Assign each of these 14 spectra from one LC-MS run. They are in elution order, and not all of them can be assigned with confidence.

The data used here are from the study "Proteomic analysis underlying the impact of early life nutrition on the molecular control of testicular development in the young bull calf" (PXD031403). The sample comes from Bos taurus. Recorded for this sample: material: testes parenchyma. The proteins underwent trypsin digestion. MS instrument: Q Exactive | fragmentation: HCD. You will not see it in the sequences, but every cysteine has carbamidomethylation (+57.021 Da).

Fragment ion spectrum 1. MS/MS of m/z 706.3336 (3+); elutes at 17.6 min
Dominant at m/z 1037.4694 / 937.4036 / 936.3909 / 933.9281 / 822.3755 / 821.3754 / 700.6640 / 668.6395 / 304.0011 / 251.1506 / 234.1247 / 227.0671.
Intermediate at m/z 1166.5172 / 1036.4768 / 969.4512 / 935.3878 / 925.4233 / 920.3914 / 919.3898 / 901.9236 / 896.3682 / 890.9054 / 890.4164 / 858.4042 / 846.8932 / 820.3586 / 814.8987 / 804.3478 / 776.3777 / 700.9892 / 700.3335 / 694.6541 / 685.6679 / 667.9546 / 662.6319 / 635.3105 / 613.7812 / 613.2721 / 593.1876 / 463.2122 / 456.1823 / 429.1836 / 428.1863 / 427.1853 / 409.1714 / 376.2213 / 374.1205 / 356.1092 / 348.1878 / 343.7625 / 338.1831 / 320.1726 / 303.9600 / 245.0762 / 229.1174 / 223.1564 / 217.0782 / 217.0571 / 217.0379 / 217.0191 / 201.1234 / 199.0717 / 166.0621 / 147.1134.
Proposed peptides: {"LHSSPQM[+15.9949]AAQHHVVDDGSGK": "90%"}
Mass error: +1.6 ppm
Stretches of unproven order: P5-H12, V13-D15, G17-G19
Peaks accounted for: 251.1506 b2; 933.9281 y18^2; 700.6640 prec-NH3^3; 668.6395 y19^3; 901.9236 y18-CH4SO^2; 700.3335 prec-H2O^3; 858.4042 y17-CH4SO^2; 348.1878 y4; 890.4164 y17^2; 463.2122 y5; 846.8932 y16^2; 338.1831 b3; 814.8987 y16-CH4SO^2; 147.1134 y1; 223.1564 a2; 925.4233 y18-NH3^2; 776.3777 y8; 320.1726 b3-H2O

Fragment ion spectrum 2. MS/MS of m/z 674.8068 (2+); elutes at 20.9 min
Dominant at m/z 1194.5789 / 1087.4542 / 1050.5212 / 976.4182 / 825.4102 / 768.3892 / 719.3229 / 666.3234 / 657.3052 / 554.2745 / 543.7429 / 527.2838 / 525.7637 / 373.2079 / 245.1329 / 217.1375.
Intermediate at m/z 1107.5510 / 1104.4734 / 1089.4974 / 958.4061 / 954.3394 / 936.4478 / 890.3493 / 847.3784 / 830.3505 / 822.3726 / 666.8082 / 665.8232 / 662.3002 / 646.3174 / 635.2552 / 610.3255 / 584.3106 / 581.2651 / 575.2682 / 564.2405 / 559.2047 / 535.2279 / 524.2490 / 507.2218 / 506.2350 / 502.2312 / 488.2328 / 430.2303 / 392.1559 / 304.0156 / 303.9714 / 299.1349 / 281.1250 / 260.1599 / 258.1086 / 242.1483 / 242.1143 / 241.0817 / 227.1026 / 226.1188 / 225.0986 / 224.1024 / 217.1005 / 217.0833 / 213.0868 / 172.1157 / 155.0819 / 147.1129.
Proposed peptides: {"MLQEQGSSDPEK": "99%"}
Mass error: +1.0 ppm
Stretches of unproven order: M1-L2, Q3-E4, P10-E11
Peaks accounted for: 217.1375 a2; 373.2079 y3; 719.3229 y7; 976.4182 b9; 1087.4542 y10-NH3; 543.7429 y10-H2O^2; 245.1329 b2; 847.3784 y8; 830.3505 y8-NH3; 1104.4734 y10; 662.3002 y6; 147.1129 y1; 575.2682 y5; 958.4061 b9-H2O; 488.2328 y4; 502.2312 b4

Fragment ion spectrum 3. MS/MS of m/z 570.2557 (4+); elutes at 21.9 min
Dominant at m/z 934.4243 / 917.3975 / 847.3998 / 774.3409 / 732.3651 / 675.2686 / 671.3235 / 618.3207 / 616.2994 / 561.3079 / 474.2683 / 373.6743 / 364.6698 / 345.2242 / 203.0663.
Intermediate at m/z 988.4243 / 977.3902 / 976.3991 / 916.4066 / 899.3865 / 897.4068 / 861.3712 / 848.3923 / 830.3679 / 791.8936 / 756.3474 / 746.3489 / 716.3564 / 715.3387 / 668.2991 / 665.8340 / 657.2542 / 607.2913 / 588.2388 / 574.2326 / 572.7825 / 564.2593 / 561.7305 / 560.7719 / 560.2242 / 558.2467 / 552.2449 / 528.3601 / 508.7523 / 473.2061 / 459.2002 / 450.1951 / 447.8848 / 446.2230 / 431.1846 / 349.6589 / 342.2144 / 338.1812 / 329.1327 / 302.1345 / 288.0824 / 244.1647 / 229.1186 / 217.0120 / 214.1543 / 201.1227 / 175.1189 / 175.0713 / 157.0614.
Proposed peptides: {"SDVEEDGDTVSQEEDDRKPK": "99%"}
Mass error: +2.5 ppm
Stretches of unproven order: S1-D2, D6-D8, E13-D16, R17-K18, P19-K20
Peaks accounted for: 616.2994 y10^2; 203.0663 b2; 665.8340 y11^2; 175.0713 a2; 716.3564 y12^2; 607.2913 y10-H2O^2; 560.2242 b5; 244.1647 y2; 572.7825 y9^2; 508.7523 y8^2; 528.3601 y4; 302.1345 b3; 288.0824 internal DGD

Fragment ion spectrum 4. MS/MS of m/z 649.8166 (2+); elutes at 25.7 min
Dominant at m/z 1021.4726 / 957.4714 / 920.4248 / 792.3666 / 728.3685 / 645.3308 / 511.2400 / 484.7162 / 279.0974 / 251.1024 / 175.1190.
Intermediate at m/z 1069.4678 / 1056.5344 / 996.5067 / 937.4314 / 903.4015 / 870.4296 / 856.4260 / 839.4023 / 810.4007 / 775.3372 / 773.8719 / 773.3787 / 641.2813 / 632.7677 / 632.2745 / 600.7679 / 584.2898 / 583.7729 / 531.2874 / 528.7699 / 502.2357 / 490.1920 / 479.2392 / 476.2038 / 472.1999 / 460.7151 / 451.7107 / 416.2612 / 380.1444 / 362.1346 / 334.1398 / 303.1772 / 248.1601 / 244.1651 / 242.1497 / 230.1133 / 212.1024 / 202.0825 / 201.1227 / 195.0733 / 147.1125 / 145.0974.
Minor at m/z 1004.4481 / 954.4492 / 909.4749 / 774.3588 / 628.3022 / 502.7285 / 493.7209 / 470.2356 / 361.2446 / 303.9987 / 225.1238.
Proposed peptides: {"SNTSVNTM[+15.9949]LTSK": "90%"}
Mass error: +0.2 ppm
Stretches of unproven order: S1-N2, N6-S11
Peaks accounted for: 147.1125 y1; 810.4007 y7; 472.1999 b5-NH3; 202.0825 b2; 996.5067 y9; 909.4749 y8
Probably co-isolated: DYTQM[+15.9949]NDLQR, charge 2, m/z 650.29; its peaks: 175.1190 y1; 279.0974 b2; 303.1772 y2; 380.1444 b3; 416.2612 y3; 531.2874 y4; 645.3308 y5; 792.3666 y6; 920.4248 y7; 1021.4726 y8

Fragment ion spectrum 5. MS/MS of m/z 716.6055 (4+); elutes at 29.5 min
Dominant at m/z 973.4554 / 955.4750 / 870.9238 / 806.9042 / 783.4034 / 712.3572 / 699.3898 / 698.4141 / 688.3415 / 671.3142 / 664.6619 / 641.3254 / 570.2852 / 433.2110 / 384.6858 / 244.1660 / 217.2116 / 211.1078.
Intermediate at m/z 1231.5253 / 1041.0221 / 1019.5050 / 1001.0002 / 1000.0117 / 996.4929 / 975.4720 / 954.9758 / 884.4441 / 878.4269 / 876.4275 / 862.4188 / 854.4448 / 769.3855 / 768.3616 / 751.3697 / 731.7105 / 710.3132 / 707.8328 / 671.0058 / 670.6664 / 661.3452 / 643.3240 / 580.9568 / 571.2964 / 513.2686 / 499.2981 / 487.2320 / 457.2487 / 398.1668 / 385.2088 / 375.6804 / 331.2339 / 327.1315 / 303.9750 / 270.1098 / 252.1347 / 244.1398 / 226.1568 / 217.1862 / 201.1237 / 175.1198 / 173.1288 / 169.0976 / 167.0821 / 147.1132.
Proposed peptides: {"QRQEEPPPGPQRPDQPATAAAAGPGDPK": "99%"}
Mass error: -2.8 ppm
Stretches of unproven order: Q1-E5, P8-G9, P10-D14, P16-A17, P24-D26
Peaks accounted for: 870.9238 b15^2; 244.1660 y2; 671.3142 b5; 570.2852 y6; 712.3572 y8; 641.3254 y7; 433.2110 b7^2; 955.4750 y11; 384.6858 b6^2; 783.4034 y9; 806.9042 b14^2; 954.9758 b17^2; 327.1315 internal GPGD; 513.2686 y5; 671.0058 b18^3 iso1; 731.7105 y23^3; 1041.0221 b19^2; 996.4929 b18-H2O^2; 169.0976 internal PA; 270.1098 internal PGD; 375.6804 b6-H2O^2; 226.1568 y2-H2O; 252.1347 internal PPG; 147.1132 y1; 580.9568 b15^3; 854.4448 y10; 670.6664 b18^3; 862.4188 b15-NH3^2; 1000.0117 y21^2; 768.3616 b6; 1019.5050 b9

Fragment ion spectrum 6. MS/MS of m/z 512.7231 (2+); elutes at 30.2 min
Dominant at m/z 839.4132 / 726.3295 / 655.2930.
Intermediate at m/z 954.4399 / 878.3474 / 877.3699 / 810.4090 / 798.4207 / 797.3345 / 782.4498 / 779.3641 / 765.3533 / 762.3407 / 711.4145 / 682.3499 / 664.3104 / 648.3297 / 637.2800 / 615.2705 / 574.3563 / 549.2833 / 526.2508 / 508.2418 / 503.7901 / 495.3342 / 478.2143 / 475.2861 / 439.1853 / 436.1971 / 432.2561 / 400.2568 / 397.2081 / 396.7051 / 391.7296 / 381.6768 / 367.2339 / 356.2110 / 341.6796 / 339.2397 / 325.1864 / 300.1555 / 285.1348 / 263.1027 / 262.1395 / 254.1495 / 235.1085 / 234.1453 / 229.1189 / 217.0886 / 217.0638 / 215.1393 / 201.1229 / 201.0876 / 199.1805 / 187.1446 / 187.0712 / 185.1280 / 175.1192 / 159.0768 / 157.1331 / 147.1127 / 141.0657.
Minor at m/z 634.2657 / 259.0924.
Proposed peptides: {"FDFHSEDK": "99%"}
Mass error: +1.8 ppm
Stretches of unproven order: none
Peaks accounted for: 147.1127 y1; 762.3407 y6; 381.6768 y6^2; 478.2143 y4; 262.1395 y2; 615.2705 y5; 235.1085 a2; 877.3699 y7; 263.1027 b2; 439.1853 y7^2; 634.2657 b5

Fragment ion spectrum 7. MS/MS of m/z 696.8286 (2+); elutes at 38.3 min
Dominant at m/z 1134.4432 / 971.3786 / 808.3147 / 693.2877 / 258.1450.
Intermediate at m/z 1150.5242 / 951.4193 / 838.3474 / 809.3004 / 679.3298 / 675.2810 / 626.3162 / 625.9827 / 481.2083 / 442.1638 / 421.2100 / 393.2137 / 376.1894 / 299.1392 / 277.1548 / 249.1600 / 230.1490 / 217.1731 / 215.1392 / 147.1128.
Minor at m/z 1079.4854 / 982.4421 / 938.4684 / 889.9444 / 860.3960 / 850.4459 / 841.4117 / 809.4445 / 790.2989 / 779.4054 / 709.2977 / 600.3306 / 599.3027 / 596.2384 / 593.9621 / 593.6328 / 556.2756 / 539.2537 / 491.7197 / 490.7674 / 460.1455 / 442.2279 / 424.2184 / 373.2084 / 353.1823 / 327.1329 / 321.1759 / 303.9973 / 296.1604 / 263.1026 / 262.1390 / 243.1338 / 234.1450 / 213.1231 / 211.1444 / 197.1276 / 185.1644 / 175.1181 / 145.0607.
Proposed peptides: {"EIAGALESASSDDK": "90%"}
Mass error: +0.7 ppm
Stretches of unproven order: E1-I2, G4-A5, S8-D12
Peaks accounted for: 215.1392 a2; 838.3474 y8; 1150.5242 y12; 147.1128 y1; 951.4193 y9; 709.2977 y7; 1079.4854 y11; 243.1338 b2; 353.1823 b4-H2O; 262.1390 y2; 296.1604 b3-H2O; 424.2184 b5-H2O; 442.2279 b5
Probably co-isolated: SGIYYDPDCSSK, charge 2, m/z 696.29; its peaks: 145.0607 b2; 234.1450 y2; 258.1450 b3; 321.1759 y3; 421.2100 b4; 481.2083 y4; 596.2384 y5; 693.2877 y6; 808.3147 y7; 971.3786 y8; 1134.4432 y9

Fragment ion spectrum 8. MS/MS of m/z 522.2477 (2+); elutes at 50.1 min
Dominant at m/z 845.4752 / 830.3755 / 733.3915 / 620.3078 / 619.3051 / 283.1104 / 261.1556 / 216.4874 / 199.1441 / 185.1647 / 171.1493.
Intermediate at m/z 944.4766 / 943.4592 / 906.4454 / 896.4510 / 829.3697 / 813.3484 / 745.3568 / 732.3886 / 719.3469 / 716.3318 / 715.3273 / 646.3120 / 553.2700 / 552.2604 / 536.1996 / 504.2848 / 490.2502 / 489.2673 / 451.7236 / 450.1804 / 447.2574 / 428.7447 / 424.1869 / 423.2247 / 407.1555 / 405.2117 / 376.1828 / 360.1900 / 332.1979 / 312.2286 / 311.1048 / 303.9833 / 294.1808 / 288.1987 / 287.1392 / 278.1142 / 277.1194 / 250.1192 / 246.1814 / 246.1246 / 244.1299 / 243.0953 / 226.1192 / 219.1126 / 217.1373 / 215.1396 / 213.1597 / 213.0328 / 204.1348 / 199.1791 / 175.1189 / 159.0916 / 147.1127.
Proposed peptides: {"M[+15.9949]YLMLDNK": "99%"}
Mass error: -1.8 ppm
Stretches of unproven order: none
Peaks accounted for: 283.1104 a2; 620.3078 y5; 261.1556 y2; 733.3915 y6; 424.1869 b3; 147.1127 y1; 490.2502 prec-CH4SO^2; 489.2673 y4; 311.1048 b2; 376.1828 y3; 360.1900 b3-CH4SO; 896.4510 y7; 244.1299 y2-NH3; 719.3469 b6-CH4SO
Probably co-isolated: VINYEEFK, charge 2, m/z 521.27; its peaks: 213.1597 b2; 294.1808 y2; 423.2247 y3; 619.3051 b5; 715.3273 y5; 829.3697 y6

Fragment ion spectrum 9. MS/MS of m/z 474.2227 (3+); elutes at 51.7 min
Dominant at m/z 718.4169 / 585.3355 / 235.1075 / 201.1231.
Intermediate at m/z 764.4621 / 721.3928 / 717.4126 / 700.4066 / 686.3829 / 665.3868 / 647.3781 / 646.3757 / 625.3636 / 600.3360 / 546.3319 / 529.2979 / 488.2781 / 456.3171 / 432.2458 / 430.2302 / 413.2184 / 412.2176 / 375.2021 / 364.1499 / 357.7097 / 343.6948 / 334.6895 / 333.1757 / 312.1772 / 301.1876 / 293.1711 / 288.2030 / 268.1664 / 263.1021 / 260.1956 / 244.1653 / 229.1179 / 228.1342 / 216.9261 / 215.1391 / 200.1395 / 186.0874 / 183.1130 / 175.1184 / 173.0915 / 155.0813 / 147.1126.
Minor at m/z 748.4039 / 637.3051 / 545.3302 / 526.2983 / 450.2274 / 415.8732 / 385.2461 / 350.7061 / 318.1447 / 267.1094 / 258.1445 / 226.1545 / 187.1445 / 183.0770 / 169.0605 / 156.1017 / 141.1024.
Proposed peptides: {"M[+15.9949]DYVEINIDHR": "50%", "GFADTHSCGDLLK": "5%", "another sequence or form": "45%"}
Peaks accounted for, assuming the first: 375.2021 y6-H2O^2; 312.1772 y2; 175.1184 y1; 637.3051 y10^2
Probably co-isolated: DIATIVADK, charge 2, m/z 473.27; its peaks: 147.1126 y1; 229.1179 b2; 333.1757 y3; 432.2458 y4; 545.3302 y5; 646.3757 y6; 717.4126 y7

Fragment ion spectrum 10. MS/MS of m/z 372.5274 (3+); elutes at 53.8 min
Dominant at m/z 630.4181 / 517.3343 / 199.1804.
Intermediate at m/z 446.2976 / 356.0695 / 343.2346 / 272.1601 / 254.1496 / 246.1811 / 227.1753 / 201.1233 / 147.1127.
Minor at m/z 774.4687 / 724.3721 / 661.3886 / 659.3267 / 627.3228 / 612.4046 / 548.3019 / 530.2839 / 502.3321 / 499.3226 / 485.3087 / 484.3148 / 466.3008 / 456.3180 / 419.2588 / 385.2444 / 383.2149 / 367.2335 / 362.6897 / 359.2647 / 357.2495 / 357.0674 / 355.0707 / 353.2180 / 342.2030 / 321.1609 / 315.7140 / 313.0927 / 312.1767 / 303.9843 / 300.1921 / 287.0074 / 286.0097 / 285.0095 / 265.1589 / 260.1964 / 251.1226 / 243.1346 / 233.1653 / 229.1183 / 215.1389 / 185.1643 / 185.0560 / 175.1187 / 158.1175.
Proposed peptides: {"MFLPSVEHR": "90%"}
Mass error: +0.9 ppm
Stretches of unproven order: M1-L3, S5-E7
Peaks accounted for: 362.6897 y6^2; 724.3721 y6; 175.1187 y1; 312.1767 y2; 251.1226 a2; 627.3228 y5
Probably co-isolated: ILDLIESGKK, charge 3, m/z 372.56; its peaks: 147.1127 y1; 227.1753 b2; 342.2030 b3; 419.2588 y4; 548.3019 y5; 661.3886 y6; 774.4687 y7

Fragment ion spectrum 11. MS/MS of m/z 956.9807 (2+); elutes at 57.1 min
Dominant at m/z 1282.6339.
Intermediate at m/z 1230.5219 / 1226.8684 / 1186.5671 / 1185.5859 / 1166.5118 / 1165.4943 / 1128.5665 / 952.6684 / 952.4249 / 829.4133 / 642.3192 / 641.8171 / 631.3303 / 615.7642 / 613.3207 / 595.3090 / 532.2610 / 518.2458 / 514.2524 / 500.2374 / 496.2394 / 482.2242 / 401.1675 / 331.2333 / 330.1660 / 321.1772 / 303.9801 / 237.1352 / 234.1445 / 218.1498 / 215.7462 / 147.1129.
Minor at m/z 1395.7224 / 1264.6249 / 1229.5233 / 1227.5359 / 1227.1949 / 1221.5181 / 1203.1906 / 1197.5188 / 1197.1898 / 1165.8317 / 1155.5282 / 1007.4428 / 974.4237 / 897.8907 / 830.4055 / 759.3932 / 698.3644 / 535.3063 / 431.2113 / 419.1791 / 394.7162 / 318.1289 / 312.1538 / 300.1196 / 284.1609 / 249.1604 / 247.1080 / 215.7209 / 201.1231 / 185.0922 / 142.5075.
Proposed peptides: {"VTTSELPGPTTPTYSYAK": "99%"}
Mass error: +0.1 ppm
Stretches of unproven order: V1-T2, T3-E5, P9-T11, P12-T13, Y14-Y16
Peaks accounted for: 1282.6339 b13; 829.4133 y7; 147.1129 y1; 642.3192 y12^2 iso1; 641.8171 y12^2; 613.3207 b6-H2O; 518.2458 b5; 500.2374 b5-H2O; 631.3303 b6; 1185.5859 y11; 1128.5665 y10; 330.1660 internal SEL; 218.1498 y2; 1395.7224 y13; 284.1609 b3-H2O; 698.3644 y13^2; 300.1196 internal TSE-H2O; 431.2113 internal TSEL; 419.1791 internal TTSE; 318.1289 internal TSE; 201.1231 b2; 1264.6249 b13-H2O; 312.1538 internal SEL-H2O

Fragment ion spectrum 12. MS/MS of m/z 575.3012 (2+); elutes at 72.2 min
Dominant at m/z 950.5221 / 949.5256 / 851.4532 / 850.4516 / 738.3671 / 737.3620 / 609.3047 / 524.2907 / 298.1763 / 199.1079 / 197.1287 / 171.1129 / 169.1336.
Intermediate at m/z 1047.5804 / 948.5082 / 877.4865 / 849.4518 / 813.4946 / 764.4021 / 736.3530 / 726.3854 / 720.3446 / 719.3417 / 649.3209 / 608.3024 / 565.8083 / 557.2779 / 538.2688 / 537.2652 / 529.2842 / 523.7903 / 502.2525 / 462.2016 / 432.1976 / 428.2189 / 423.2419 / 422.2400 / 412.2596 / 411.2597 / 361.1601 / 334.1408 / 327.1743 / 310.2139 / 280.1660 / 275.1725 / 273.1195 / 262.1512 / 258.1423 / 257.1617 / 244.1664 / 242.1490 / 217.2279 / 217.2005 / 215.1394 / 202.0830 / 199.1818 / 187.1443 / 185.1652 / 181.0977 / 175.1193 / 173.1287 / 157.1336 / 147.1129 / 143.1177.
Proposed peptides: {"NSALEM[+15.9949]ILSR": "90%"}
Mass error: +1.6 ppm
Stretches of unproven order: N1-S2, E5-L8
Peaks accounted for: 764.4021 y6; 877.4865 y7; 202.0830 b2; 273.1195 b3; 262.1512 y2; 175.1193 y1

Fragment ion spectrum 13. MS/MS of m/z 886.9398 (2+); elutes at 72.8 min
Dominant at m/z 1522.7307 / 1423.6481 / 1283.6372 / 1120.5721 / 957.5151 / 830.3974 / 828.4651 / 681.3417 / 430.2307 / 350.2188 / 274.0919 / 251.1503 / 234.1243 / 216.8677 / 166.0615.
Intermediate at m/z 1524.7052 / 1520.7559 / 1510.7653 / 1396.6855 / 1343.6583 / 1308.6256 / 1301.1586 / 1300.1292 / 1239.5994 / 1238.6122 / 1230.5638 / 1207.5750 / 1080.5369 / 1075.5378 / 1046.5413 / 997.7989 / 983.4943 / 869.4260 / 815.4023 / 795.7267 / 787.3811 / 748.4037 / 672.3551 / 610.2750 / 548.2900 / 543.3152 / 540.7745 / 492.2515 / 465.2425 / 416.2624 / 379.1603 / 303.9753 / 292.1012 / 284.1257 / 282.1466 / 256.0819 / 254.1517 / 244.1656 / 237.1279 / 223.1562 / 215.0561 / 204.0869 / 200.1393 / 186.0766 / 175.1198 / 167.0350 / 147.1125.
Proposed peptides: {"IHVDTSSFVDELPGEK": "99%"}
Mass error: +1.2 ppm
Stretches of unproven order: S6-V9, P13-E15
Peaks accounted for: 251.1503 b2; 430.2307 y4; 350.2188 b3; 1522.7307 y14; 830.3974 y15^2; 1423.6481 y13; 1343.6583 b12; 869.4260 b8-H2O; 672.3551 y6; 543.3152 y5; 465.2425 b4; 1230.5638 b11; 1308.6256 y12; 147.1125 y1; 787.3811 y7; 1207.5750 y11; 284.1257 internal PGE; 223.1562 a2; 548.2900 b5-H2O

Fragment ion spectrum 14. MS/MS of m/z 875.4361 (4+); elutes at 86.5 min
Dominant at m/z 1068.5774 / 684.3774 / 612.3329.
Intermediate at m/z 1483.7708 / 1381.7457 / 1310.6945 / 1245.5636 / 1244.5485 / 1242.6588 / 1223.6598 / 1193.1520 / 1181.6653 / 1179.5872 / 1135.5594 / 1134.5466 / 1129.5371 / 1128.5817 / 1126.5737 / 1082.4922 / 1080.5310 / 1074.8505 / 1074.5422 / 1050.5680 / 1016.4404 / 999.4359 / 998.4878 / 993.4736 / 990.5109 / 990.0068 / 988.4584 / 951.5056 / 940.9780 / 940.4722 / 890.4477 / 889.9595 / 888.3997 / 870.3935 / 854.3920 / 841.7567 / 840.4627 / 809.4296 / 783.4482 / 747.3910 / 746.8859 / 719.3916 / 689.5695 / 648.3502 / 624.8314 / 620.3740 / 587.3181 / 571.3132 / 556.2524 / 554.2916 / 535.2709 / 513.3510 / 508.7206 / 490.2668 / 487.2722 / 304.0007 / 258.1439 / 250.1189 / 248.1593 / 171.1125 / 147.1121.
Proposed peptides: {"QYPANQGQEVEYLVTGTHPYPPGPGVALTADTK": "90%"}
Mass error: +1.4 ppm
Stretches of unproven order: Q1-E9, V10-E11, Y12-L13, G16-H18, P19-Y20, P21-V26, T29-D31
Peaks accounted for: 612.3329 y13^2; 990.5109 y20^2 iso1; 719.3916 y7; 990.0068 y20^2; 940.9780 y19^2 iso1; 535.2709 y5; 940.4722 y19^2; 248.1593 y2; 1223.6598 y13; 1016.4404 b9; 648.3502 y6; 147.1121 y1; 258.1439 internal VTG; 1244.5485 b11; 1483.7708 y15; 889.9595 y18^2; 1129.5371 b20-H2O^2; 556.2524 b5-H2O